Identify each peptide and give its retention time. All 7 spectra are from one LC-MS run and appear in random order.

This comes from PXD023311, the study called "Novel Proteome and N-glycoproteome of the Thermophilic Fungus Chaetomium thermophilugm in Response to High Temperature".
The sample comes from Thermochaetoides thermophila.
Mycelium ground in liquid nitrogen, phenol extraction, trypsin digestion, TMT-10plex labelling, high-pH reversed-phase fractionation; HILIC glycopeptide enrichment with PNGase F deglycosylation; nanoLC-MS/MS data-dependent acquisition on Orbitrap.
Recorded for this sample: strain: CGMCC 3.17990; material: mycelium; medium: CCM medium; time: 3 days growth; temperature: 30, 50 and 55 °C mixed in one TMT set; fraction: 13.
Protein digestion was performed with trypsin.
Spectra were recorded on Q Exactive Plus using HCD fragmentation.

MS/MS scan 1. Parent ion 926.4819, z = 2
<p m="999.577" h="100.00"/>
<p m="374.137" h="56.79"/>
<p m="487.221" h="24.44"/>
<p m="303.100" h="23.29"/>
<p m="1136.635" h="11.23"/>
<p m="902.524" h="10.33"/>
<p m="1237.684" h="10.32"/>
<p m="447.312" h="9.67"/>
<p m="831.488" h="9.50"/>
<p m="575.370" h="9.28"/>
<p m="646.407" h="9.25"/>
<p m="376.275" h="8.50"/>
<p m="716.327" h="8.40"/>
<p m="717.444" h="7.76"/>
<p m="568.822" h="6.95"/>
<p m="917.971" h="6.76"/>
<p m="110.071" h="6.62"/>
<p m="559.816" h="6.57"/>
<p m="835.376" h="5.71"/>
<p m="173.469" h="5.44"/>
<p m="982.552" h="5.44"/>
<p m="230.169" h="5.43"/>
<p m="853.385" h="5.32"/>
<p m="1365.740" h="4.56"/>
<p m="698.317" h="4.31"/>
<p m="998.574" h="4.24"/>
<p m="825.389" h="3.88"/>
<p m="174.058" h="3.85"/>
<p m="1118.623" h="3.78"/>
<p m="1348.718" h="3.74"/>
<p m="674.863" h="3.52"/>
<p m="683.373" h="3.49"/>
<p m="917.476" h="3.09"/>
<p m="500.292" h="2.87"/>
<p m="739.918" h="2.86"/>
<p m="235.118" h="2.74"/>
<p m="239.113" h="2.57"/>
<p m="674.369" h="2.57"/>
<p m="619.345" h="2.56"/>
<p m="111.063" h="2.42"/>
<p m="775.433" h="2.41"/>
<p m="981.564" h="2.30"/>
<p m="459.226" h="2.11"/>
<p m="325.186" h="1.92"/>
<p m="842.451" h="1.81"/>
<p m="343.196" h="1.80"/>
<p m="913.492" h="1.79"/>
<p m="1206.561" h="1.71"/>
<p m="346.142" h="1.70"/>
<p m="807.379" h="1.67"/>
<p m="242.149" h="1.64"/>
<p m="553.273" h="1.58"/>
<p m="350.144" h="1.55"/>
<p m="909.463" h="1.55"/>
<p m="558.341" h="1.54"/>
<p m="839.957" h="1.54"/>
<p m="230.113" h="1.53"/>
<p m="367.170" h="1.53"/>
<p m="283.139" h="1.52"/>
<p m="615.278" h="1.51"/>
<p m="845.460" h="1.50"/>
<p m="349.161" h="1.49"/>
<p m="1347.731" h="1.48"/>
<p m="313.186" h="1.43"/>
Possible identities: {"[Acetyl]-MEAIQTHPANAAQAK[TMT6plex]": "near certain"}
Ion assignments:
110.071	H immonium
174.058	b1
230.113	internal QT
230.169	whole tag
235.118	internal HP
239.113	internal TH
242.149	internal IQ
283.139	internal PAN
303.100	b2
313.186	internal AIQ
325.186	internal IQT-H2O
343.196	internal IQT
346.142	a3
349.161	internal QTH-H2O
367.170	internal QTH
374.137	b3
376.275	y1
447.312	y2
459.226	a4
487.221	b4
500.292	y8²⁺
553.273	internal PANAAQ
558.341	y3-NH3
568.822	y9²⁺
575.370	y3
615.278	b5
619.345	y10²⁺
646.407	y4
674.369	y11-H2O²⁺
674.863	y11-NH3²⁺
683.373	y11²⁺
698.317	b6-H2O
716.327	b6
717.444	y5
739.918	y12²⁺
775.433	y13²⁺
825.389	a7
831.488	y6
835.376	b7-H2O
839.957	y14²⁺
853.385	b7
902.524	y7
917.476	parent-H2O²⁺
917.971	parent-NH3²⁺
982.552	y8-NH3
999.577	y8
1136.635	y9
1206.561	b11
1237.684	y10
1347.731	y11-H2O
1348.718	y11-NH3
1365.740	y11
Eluted at 16.2 min

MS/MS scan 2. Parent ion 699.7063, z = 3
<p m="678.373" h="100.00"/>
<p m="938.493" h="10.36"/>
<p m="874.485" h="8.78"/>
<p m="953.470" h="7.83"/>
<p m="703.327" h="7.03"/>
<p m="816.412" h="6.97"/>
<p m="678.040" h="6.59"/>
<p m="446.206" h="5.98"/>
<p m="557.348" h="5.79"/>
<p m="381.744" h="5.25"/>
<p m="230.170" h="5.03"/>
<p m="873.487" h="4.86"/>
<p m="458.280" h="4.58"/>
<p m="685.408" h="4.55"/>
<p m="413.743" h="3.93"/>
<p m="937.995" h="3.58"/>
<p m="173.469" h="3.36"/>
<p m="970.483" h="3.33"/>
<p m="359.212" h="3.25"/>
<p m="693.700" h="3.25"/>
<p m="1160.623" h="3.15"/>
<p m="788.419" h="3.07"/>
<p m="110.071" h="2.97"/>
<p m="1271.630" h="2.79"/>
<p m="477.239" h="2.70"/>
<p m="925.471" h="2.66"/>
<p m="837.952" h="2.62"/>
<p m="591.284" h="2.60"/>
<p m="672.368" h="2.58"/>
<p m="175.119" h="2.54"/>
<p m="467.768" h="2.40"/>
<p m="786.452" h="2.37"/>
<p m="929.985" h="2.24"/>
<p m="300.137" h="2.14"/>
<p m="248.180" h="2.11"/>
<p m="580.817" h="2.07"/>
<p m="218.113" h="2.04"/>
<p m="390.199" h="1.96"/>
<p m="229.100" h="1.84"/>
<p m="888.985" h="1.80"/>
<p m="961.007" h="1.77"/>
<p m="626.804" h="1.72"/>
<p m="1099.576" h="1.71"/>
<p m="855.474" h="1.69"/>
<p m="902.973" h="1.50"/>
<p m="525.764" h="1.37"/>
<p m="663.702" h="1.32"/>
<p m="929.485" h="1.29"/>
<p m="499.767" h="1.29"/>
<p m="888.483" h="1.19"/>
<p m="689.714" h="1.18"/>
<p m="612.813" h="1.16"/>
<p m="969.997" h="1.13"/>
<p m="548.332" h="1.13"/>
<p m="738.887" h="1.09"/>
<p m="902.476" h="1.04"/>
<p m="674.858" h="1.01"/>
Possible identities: {"[TMT6plex]-EVVQTSPEGDK[TMT6plex]FM[Oxidation]R": "near certain"}
Ion assignments:
175.119	y1
230.170	whole tag
359.212	b1
381.744	y4-CH4SO²⁺
413.743	y4²⁺
458.280	b2
467.768	y6-CH4SO²⁺
499.767	y6²⁺
557.348	b3
580.817	y8-CH4SO²⁺
612.813	y8²⁺
678.373	parent-CH4SO³⁺
685.408	b4
693.700	parent-H2O³⁺
786.452	b5
855.474	b6-H2O
873.487	b6
888.483	b12²⁺
888.985	b12²⁺ isotope
1099.576	b8
1160.623	y8-CH4SO
1271.630	b10
Eluted at 14.7 min

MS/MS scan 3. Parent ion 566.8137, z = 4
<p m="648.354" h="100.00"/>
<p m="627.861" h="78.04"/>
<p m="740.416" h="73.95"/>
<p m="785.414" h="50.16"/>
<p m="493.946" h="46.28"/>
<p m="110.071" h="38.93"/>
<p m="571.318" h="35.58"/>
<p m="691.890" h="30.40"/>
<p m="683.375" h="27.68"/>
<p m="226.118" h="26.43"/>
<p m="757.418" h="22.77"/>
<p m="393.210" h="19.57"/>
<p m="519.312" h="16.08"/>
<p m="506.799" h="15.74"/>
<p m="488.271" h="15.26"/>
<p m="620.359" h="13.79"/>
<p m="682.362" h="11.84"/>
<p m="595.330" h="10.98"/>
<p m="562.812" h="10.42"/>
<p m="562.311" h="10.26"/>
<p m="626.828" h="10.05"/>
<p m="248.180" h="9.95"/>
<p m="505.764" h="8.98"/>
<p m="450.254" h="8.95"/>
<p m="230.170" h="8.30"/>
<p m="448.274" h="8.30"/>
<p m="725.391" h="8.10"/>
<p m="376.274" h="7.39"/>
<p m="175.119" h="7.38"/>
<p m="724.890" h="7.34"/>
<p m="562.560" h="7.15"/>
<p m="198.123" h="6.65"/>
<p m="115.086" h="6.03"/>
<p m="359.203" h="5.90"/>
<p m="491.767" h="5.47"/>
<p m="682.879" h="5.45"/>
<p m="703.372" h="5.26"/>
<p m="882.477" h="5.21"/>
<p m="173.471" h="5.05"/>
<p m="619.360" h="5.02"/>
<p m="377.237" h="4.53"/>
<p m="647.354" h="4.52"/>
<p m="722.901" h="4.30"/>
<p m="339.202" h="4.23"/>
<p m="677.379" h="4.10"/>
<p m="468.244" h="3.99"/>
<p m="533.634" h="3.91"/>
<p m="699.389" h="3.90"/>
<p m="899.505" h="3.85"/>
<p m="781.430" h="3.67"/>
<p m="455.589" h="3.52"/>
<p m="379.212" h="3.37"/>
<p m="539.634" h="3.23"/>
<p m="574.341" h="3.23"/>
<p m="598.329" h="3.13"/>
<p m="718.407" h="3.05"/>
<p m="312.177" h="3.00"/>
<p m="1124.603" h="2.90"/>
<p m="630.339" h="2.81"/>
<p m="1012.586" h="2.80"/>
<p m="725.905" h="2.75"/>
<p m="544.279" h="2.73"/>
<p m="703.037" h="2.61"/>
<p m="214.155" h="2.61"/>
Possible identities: {"[TMT6plex]-FAAEHPQIEITVSPRPSR": "near certain"}
Ion assignments:
110.071	H immonium
175.119	y1
198.123	internal PQ-CO
226.118	internal PQ
230.170	whole tag
339.202	internal PQI
359.203	y3
377.237	b1
393.210	b5²⁺
448.274	b2
450.254	y8²⁺
468.244	internal PQIE
493.946	y13³⁺
505.764	b7²⁺
506.799	y9²⁺
519.312	b3
539.634	y14³⁺
562.311	b8²⁺
562.560	parent-NH3⁴⁺
562.812	parent-NH3⁴⁺ isotope
571.318	y10²⁺
595.330	y5-NH3
620.359	a4
626.828	b9²⁺
627.861	y11²⁺
630.339	b4-H2O
648.354	b4
682.362	y6-NH3
682.879	y12-H2O²⁺
683.375	b10²⁺
691.890	y12²⁺
699.389	y6
724.890	b11-H2O²⁺
725.391	b11-H2O²⁺ isotope
740.416	y13²⁺
757.418	a5
781.430	y7-NH3
785.414	b5
899.505	y8
1012.586	y9
1124.603	y10-NH3
Eluted at 18.1 min

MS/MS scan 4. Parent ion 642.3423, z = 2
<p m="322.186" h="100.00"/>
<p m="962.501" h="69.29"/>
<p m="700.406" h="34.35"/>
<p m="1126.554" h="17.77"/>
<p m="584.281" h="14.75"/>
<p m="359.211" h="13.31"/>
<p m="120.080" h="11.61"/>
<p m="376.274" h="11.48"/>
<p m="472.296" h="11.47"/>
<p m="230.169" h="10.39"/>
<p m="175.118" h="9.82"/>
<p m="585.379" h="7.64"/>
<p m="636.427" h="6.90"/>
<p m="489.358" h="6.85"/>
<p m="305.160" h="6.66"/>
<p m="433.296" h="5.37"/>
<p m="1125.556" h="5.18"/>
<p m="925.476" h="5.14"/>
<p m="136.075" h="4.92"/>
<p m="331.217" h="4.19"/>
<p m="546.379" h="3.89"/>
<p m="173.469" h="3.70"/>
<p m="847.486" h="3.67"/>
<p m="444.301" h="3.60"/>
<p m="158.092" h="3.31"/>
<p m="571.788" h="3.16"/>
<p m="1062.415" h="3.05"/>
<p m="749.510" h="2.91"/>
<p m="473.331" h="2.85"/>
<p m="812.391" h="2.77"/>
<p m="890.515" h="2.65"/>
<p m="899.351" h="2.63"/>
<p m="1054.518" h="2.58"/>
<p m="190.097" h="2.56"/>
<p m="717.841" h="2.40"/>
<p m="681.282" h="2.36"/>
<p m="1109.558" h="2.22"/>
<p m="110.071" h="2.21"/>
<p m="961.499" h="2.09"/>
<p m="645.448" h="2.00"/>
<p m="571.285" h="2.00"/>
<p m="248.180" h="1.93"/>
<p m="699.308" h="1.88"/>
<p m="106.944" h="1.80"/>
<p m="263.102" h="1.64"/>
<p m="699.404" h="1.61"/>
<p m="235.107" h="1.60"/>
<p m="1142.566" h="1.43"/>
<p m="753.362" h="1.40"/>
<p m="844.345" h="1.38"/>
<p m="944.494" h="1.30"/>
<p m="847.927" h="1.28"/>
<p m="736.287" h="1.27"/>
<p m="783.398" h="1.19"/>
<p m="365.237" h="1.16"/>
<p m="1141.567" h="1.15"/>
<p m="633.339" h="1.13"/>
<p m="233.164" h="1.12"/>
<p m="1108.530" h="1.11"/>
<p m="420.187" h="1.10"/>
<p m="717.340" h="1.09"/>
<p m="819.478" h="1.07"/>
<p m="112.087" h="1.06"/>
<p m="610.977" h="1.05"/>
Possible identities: {"[TMT6plex]-EILDFDFR": "near certain"}
Ion assignments:
112.087	R-NH3 immonium
120.080	F immonium
158.092	y1-NH3
175.118	y1
230.169	whole tag
235.107	internal DF-CO
263.102	internal DF
305.160	y2-NH3
322.186	y2
331.217	a1
359.211	b1
420.187	y3-NH3
444.301	a2
472.296	b2
584.281	y4
585.379	b3
633.339	parent-H2O²⁺
699.308	y5
700.406	b4
812.391	y6
925.476	y7
944.494	b6-H2O
962.501	b6
Eluted at 31.4 min

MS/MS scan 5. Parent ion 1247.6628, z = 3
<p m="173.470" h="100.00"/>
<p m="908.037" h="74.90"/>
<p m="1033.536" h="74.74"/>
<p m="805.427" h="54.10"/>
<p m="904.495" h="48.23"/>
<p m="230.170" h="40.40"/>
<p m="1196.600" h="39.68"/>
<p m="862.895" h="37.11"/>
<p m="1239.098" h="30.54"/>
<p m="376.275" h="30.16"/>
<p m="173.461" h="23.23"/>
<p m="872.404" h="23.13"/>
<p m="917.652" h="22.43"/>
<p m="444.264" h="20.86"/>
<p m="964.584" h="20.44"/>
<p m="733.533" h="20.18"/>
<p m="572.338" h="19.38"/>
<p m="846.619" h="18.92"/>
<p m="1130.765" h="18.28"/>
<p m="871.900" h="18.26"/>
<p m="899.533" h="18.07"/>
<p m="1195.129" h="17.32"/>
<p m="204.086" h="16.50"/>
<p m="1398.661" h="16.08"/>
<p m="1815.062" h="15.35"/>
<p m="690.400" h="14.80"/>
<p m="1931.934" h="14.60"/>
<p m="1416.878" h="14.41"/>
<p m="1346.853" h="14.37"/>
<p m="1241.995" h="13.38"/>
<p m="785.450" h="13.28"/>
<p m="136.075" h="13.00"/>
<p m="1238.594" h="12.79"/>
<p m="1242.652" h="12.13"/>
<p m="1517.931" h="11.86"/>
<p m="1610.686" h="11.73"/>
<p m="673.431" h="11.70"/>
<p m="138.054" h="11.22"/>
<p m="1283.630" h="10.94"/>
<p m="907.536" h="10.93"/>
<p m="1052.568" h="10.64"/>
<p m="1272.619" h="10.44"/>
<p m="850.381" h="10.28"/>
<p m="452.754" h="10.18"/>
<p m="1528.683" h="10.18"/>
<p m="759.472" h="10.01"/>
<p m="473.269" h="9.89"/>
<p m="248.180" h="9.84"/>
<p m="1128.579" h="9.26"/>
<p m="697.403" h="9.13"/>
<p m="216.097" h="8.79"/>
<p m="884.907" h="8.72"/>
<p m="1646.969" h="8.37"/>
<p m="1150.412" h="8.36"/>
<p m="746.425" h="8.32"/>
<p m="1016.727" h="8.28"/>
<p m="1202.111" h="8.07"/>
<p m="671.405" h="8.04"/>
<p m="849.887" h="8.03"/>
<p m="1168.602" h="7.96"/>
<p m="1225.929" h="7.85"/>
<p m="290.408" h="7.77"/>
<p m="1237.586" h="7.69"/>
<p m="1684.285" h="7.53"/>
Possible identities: {"[TMT6plex]-VDFVDVEYSDENTALPAETASQNVALK[TMT6plex]K[TMT6plex]": "near certain"}
Ion assignments:
136.075	Y immonium
216.097	internal NT
230.170	whole tag
376.275	y1
444.264	b2
673.431	y8²⁺
690.400	b4
733.533	y2
759.472	y10²⁺
805.427	b5
846.619	y3
899.533	y13-NH3²⁺
904.495	b6
908.037	y13²⁺
917.652	y4
964.584	y14²⁺
1016.727	y5
1033.536	b7
1130.765	y6
1168.602	a8
1196.600	b8
1241.995	parent-NH3³⁺
1283.630	b9
1398.661	b10
1416.878	y9
1517.931	y10
1646.969	y11
1815.062	y13
Eluted at 28.0 min

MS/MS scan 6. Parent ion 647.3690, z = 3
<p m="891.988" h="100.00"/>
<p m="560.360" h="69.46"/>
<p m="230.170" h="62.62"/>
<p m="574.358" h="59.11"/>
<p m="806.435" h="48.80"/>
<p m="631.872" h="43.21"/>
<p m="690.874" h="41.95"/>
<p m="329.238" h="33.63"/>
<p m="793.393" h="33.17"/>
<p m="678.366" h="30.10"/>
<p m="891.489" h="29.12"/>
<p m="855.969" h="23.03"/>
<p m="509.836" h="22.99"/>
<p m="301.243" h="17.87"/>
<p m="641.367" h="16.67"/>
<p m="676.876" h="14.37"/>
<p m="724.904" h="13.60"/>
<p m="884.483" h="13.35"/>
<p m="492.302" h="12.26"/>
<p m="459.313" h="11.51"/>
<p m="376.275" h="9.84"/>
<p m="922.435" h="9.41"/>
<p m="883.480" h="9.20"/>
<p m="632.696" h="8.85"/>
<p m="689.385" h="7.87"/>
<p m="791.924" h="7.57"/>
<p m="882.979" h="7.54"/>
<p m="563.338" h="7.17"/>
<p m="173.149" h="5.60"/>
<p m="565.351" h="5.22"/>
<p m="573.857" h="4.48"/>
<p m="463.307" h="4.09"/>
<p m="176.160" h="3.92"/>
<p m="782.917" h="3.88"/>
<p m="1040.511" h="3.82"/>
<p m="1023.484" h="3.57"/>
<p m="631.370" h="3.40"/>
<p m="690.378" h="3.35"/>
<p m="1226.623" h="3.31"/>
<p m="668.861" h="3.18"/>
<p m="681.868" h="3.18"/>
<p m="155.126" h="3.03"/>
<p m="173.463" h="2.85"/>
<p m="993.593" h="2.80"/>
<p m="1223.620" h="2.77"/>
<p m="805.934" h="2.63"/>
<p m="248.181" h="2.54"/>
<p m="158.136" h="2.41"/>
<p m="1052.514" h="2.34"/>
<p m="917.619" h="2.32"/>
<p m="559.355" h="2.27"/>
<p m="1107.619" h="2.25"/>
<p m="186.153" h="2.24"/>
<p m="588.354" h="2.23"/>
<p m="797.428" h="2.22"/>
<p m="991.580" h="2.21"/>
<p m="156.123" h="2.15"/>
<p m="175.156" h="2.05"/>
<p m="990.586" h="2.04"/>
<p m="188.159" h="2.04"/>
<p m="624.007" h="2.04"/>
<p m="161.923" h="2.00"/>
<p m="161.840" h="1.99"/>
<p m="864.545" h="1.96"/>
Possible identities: {"[TMT6plex]-VYADDETK[TMT6plex]PSK[TMT6plex]": "near certain"}
Ion assignments:
230.170	whole tag
301.243	a1
329.238	b1
376.275	y1
459.313	y4²⁺
463.307	y2
492.302	b2
509.836	y5²⁺
560.360	y3
563.338	b3
565.351	y6-H2O²⁺
574.358	y6²⁺
588.354	internal ETK[TMT6plex]
631.872	y7²⁺
641.367	parent-H2O³⁺
678.366	b4
681.868	b8-H2O²⁺
689.385	y8²⁺
690.874	b8²⁺
724.904	y9²⁺
782.917	b10²⁺
793.393	b5
797.428	y10-H2O²⁺
806.435	y10²⁺
917.619	y4
922.435	b6
1023.484	b7
Eluted at 13.3 min

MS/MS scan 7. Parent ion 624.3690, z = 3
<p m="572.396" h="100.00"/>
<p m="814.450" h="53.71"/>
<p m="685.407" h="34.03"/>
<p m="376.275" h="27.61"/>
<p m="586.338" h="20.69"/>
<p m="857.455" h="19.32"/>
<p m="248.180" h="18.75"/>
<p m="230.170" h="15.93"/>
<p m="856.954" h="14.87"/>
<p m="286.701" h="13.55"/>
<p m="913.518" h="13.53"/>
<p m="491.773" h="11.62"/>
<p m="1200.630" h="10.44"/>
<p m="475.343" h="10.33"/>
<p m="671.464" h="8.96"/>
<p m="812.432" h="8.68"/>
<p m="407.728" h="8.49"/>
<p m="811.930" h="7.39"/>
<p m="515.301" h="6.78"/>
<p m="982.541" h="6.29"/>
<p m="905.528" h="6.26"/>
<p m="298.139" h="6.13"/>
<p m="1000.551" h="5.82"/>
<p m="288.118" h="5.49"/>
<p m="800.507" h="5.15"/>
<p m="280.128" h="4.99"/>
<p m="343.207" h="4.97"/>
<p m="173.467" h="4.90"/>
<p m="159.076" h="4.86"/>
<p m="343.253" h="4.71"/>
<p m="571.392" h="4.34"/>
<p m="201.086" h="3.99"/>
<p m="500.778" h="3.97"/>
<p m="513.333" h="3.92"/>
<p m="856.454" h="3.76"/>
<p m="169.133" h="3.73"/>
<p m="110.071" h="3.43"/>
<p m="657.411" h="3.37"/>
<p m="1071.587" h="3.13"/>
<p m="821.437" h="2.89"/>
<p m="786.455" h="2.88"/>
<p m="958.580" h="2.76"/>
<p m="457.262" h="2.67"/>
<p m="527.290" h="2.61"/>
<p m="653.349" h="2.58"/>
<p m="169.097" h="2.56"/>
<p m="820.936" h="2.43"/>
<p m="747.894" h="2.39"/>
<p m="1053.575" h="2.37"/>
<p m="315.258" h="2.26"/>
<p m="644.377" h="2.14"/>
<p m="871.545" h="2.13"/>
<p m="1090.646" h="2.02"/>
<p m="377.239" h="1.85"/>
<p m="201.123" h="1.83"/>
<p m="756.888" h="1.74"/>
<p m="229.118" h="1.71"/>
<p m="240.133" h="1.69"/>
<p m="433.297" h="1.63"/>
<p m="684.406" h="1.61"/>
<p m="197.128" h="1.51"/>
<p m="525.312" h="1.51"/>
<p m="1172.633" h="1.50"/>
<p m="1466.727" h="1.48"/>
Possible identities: {"[TMT6plex]-GLDAVEVSAEVPVK[TMT6plex]": "near certain"}
Ion assignments:
159.076	internal SA
169.133	internal VP-CO
197.128	internal VP
201.086	internal AE
201.123	internal LD-CO
229.118	internal LD
230.170	whole tag
286.701	y3²⁺
288.118	internal SAE
376.275	y1
475.343	y2
515.301	b3
572.396	y3
586.338	b4
657.411	a5
671.464	y4
685.407	b5
786.455	a6
800.507	y5
814.450	b6
871.545	y6
913.518	b7
958.580	y7
982.541	b8-H2O
1000.551	b8
1053.575	b9-H2O
1071.587	b9
1172.633	a10
1200.630	b10
Eluted at 25.0 min